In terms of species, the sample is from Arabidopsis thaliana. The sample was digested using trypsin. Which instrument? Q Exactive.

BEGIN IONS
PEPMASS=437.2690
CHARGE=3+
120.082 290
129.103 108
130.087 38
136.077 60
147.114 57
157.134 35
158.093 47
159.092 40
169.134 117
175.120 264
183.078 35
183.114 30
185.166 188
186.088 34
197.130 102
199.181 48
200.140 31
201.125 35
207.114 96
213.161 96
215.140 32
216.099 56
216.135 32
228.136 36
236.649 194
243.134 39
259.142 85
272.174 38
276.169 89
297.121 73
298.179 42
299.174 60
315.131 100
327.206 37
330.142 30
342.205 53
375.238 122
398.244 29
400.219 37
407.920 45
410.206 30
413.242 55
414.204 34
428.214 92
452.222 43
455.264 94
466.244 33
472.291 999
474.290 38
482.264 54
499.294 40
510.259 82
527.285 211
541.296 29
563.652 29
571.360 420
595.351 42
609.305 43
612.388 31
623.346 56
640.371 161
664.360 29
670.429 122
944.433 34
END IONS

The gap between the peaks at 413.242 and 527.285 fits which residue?
The peaks are 114.043 apart, matching asparagine (N) with residue mass 114.043.

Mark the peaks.
- 158.093: y1-NH3
- 169.134: VP-CO internal
- 175.120: y1
- 183.114: VT-H2O internal
- 185.166: a2
- 186.088: AN internal
- 197.130: VP internal
- 201.125: VT internal
- 213.161: b2
- 215.140: IE-CO internal
- 228.136: y4-NH3(2+)
- 236.649: y4(2+)
- 243.134: IE internal
- 259.142: y2-NH3
- 276.169: y2
- 297.121: EAN-H2O internal
- 298.179: PVT internal
- 299.174: ANI internal
- 315.131: EAN internal
- 327.206: y6-NH3(2+)
- 342.205: b3
- 375.238: y3
- 398.244: ANIV internal
- 413.242: b4
- 428.214: IEAN internal
- 455.264: y4-NH3
- 472.291: y4
- 499.294: a5
- 510.259: b5-NH3
- 527.285: b5
- 571.360: y5
- 623.346: b6-NH3
- 640.371: b6
- 670.429: y6

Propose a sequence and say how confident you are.
VIEANIVVPVTR
ID confidence: near certain, 99%

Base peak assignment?
The peak at m/z 472.291 is y4: the last 4 residues (PVTR), charge 1+.

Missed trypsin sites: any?
Zero missed sites.